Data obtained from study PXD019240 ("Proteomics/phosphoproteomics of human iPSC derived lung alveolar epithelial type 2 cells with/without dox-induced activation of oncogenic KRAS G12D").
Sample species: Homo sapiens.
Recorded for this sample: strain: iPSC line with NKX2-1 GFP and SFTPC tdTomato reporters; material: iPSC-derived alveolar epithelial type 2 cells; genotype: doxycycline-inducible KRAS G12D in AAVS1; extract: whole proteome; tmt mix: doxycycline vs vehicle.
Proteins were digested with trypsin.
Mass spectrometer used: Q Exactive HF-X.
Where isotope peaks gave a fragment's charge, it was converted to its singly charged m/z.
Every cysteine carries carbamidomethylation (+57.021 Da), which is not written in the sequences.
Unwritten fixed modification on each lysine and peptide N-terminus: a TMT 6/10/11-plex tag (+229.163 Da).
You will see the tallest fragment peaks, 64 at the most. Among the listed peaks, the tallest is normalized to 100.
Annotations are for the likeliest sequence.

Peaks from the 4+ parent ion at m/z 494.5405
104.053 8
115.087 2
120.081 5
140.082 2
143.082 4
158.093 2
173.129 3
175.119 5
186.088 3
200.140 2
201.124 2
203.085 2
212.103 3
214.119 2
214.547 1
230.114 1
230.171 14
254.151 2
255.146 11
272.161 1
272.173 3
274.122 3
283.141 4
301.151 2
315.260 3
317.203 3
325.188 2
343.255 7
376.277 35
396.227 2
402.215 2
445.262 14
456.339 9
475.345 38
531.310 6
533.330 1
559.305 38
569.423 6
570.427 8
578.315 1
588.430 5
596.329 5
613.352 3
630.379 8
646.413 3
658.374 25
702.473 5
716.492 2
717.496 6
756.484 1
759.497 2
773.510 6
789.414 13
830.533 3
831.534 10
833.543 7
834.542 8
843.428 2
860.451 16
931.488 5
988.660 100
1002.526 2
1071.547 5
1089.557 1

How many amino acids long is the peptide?
15 residues in total.

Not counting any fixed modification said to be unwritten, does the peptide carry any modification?
The answer is no.

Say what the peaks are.
376.277 y1, 475.345 y2, 588.430 y3, 702.473 y4, 773.510 y5, 317.203 b1, 445.262 b2, 559.305 b3, 658.374 b4, 789.414 b5, 860.451 b6, 931.488 b7, 1002.526 b8, 1089.557 b9, 756.484 y5-NH3, 843.428 b6-NH3, 1071.547 b9-H2O, 531.310 a3, 630.379 a4, 115.087 int(AA-CO), 143.082 int(AA), 158.093 int(AN-CO), 173.129 int(SI-CO), 186.088 int(AN), 201.124 int(SI), 203.085 int(MA), 212.103 int(AAS-H2O), 214.119 int(NV), 230.114 int(AAS), 254.151 int(ASI-H2O), 272.161 int(ASI), 274.122 int(MAA), 301.151 int(AAAS), 104.053 Imm-M, 230.171 whole tag

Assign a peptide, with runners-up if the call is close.
SQNVMAAASIANIVK (secure, 99%)

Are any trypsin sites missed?
Count: 0.

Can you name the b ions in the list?
b1, b2, b3, b4, b5, b6, b7, b8 and b9.

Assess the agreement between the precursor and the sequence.
We calculate m/z 494.5407, so the error is -0.4 ppm.

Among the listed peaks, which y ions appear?
y1, y2, y3, y4 and y5.